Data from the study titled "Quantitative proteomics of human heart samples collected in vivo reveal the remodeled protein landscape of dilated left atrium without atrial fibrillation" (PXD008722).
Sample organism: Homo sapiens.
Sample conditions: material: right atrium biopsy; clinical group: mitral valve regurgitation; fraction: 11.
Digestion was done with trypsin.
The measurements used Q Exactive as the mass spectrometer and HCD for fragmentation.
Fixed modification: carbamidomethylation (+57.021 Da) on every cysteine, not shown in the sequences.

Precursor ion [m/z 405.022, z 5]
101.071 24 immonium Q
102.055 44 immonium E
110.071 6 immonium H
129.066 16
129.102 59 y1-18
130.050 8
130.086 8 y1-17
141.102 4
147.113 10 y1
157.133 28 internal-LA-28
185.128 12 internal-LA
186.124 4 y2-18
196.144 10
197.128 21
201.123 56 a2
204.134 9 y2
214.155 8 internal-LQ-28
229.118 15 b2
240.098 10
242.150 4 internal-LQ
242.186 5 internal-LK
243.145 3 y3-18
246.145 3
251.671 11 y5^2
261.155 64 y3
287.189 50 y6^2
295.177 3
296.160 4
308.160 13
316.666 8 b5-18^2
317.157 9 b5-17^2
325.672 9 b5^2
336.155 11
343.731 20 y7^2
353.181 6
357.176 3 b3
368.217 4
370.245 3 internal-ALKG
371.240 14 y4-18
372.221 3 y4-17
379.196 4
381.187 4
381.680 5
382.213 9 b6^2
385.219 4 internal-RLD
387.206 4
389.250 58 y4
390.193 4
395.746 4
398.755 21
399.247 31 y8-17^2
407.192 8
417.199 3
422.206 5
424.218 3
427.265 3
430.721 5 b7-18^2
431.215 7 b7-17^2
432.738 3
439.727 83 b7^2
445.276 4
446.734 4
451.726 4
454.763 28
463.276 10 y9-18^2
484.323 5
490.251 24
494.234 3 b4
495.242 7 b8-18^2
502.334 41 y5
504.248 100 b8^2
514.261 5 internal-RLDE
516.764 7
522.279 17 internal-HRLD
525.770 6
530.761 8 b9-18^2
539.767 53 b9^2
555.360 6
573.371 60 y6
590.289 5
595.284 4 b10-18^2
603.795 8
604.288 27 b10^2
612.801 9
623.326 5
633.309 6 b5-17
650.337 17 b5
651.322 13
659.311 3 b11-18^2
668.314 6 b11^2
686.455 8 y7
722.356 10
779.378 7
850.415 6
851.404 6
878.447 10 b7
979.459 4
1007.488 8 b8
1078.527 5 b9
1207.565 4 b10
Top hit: DLQHRLDEAEQLALKGGK
Confidence: about even, 50%
Next best: DLQHRLDEAEQIALKGGK (about even, 50%)
These differ only by I and L, which have the same mass.